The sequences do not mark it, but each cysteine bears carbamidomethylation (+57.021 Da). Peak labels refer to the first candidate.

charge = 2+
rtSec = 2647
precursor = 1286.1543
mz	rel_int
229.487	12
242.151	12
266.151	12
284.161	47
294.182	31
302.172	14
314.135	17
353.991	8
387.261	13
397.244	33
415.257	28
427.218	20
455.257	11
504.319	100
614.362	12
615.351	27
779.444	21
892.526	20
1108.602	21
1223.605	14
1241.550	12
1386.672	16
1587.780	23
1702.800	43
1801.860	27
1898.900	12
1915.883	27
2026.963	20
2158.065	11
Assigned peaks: 294.182: y2, 504.319: y4, 779.444: y6, 892.526: y7, 1108.602: y9, 1386.672: y11, 1587.780: y13, 1702.800: y14, 1801.860: y15, 1915.883: y16, 302.172: b3, 415.257: b4, 615.351: y5-NH3, 1898.900: y16-NH3, 2026.963: y17-NH3, 284.161: b3-H2O, 397.244: b4-H2O, 387.261: a4, 242.151: internal LQ
Top candidate: ITSILQNVDSNYDTDLFQPIFK
Reliability: 0.99
Could also be: -
Monoisotopic mass: 2570.2904 Da | Precursor mass error: +1.4 ppm | Matched intensity: 81% | Neutral mass: 2570.294 Da

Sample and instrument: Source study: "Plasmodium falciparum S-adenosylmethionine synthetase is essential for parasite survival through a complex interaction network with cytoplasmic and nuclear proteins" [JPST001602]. Sample details: organism: Plasmodium falciparum; strain: NF54; extract: streptavidin pull-down of biotinylated proteins; method: nanoLC-MS/MS Orbitrap Exploris 480 DDA positive mode. Digestion enzyme: trypsin. MS2 fragmentation method: HCD.